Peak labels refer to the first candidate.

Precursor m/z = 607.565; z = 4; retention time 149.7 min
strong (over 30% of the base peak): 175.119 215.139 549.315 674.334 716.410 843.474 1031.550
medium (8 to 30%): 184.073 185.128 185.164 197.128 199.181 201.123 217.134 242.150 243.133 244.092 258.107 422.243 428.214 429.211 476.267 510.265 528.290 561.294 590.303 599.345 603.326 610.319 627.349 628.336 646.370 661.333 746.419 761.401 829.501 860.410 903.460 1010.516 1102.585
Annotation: 674.334 y6; 860.410 y7 +W; 429.211 b5; 627.349 b7 +VV; 510.265 b6-H2O; 610.319 b7-NH3
Peptide matches: {"TAGAQVVLTDQELQLWPSDLDK": "low, 60%"}

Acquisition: Species: Mus musculus. Sample details: genotype: wild type. Peptides were generated by digestion with trypsin. The instrument in this experiment was Q Exactive Plus; ions were fragmented by HCD.